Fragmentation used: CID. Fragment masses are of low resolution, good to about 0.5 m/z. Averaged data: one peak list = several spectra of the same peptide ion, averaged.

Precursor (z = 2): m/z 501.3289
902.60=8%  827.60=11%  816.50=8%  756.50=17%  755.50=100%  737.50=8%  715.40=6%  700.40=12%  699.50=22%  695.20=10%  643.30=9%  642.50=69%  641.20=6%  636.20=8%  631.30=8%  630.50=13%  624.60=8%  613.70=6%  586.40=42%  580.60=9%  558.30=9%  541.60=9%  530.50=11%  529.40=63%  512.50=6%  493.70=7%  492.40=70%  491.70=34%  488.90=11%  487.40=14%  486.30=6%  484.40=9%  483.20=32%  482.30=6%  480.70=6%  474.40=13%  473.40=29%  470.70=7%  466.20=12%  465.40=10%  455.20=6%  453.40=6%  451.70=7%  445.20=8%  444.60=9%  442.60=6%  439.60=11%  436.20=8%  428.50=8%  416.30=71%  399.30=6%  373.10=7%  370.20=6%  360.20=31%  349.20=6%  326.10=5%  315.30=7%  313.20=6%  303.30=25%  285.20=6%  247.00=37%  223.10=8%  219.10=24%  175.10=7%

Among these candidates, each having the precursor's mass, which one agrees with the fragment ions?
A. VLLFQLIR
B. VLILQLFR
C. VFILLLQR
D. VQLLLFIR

C, i.e. VFILLLQR.

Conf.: secure
Peak assignments: y1 at 175.10; y2 at 303.30; y3 at 416.30; y4 at 529.40; y5 at 642.50; y6 at 755.50; y7 at 902.60; b2 at 247.00; b3 at 360.20; b4 at 473.40; b5 at 586.40; b6 at 699.50; b7 at 827.60; y2-H2O at 285.20; y3-NH3 at 399.30; y6-H2O at 737.50; a2 at 219.10; precursor-H2O 2+ at 492.40; y4 isotope at 530.50; b6 isotope at 700.40; y6 isotope at 756.50